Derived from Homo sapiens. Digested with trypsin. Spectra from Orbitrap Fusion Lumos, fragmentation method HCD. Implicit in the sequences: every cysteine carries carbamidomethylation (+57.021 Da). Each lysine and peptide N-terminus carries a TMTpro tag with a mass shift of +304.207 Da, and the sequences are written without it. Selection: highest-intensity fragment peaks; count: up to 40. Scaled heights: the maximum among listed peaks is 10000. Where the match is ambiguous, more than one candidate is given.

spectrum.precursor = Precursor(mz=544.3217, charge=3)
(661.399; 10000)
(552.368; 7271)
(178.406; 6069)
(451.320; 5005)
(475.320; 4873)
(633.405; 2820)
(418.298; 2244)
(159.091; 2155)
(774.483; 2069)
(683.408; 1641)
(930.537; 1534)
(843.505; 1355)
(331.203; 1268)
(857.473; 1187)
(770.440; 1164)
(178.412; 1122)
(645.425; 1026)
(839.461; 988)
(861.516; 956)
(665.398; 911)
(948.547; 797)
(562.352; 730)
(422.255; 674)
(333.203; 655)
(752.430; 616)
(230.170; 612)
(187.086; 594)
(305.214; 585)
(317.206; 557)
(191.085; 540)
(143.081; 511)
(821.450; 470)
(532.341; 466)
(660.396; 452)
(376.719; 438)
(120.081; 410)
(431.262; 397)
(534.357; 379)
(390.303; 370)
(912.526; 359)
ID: LGWLSSMTK
Chance of being right: 0.99
PTMs: only the fixed ones; Formula: C62[13C]14H125N13[15N]4O19S; Theoretical neutral mass: 1629.9409 Da; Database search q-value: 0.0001; Taxon: Homo sapiens; Neutral mass: 1629.943 Da; Order not fixed by the main ion series: none
Fragment matches:
(661.399; 10000) b3
(552.368; 7271) y2
(178.406; 6069) none
(451.320; 5005) y1
(475.320; 4873) b2
(633.405; 2820) a3
(418.298; 2244) b1
(159.091; 2155) imm(W)
(774.483; 2069) b4
(683.408; 1641) y3
(930.537; 1534) b6-H2O
(843.505; 1355) b5-H2O
(331.203; 1268) none
(857.473; 1187) y5
(770.440; 1164) y4
(178.412; 1122) none
(645.425; 1026) none
(839.461; 988) y5-H2O
(861.516; 956) b5
(665.398; 911) y3-H2O
(948.547; 797) b6
(562.352; 730) none
(422.255; 674) none
(333.203; 655) y3-H2O^2
(752.430; 616) y4-H2O
(230.170; 612) none
(187.086; 594) none
(305.214; 585) whole tag
(317.206; 557) none
(191.085; 540) none
(143.081; 511) none
(821.450; 470) none
(532.341; 466) none
(660.396; 452) none
(376.719; 438) y4-H2O^2
(120.081; 410) none
(431.262; 397) none
(534.357; 379) y2-H2O
(390.303; 370) a1
(912.526; 359) none